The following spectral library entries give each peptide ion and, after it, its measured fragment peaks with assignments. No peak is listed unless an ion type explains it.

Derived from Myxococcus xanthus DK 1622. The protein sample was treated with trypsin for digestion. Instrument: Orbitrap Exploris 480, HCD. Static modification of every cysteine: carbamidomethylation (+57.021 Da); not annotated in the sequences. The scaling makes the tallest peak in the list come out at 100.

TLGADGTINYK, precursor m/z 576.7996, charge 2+
• 254.148,2 <b3-H2O>
• 272.161,12 <b3>
• 310.176,4 <y2>
• 315.201,1 <a4>
• 343.198,2 <b4>
• 348.191,1 <y6++>
• 407.188,2 <y3-NH3>
• 424.219,12 <y3>
• 458.224,1 <b5>
• 497.238,3 <b6-H2O>
• 526.273,2 <y10++>
• 537.305,6 <y4>
• 567.792,3 <parent-H2O++>
• 638.350,2 <y5>
• 677.364,1 <y6-H2O>
• 695.374,17 <y6>
• 810.399,19 <y7>
• 881.436,9 <y8>
• 920.445,4 <y9-H2O>
• 921.439,4 <y9-NH3>
• 938.458,100 <y9>
• 1051.540,2 <y10>
Confidence: confident, 99%

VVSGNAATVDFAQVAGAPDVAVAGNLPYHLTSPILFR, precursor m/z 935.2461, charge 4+
• 299.173,7 <AQV internal>
• 312.157,10 <PDV internal>
• 383.195,12 <APDV internal>
• 511.253,7 <b6-NH3>
• 528.277,5 <b6>
• 582.290,7 <b7-NH3>
• 599.316,7 <b7>
• 645.415,5 <y5>
• 672.368,8 <y11++>
• 700.368,9 <b8>
• 727.406,13 <y20+++>
• 727.738,20 <y20+++ iso1>
• 799.432,8 <b9>
• 814.454,13 <y14++>
• 849.973,21 <y15++>
• 899.504,9 <y16++>
• 914.450,18 <b10>
• 984.566,7 <y18++>
• 1033.540,5 <y19-NH3++>
• 1044.508,6 <b11-NH3>
• 1061.528,15 <b11>
• 1082.078,6 <y20-NH3++>
• 1083.635,8 <y9>
• 1090.605,100 <y20++>
• 1132.579,10 <b12>
• 1154.628,46 <y22++>
• 1190.152,43 <y23++>
• 1239.690,10 <y24++>
• 1243.598,7 <b13-NH3>
• 1260.608,14 <b13>
• 1261.618,16 <b13 iso1>
• 1343.753,32 <y11>
• 1627.921,10 <y14>
• 1698.944,9 <y15>
Confidence: confident, 99%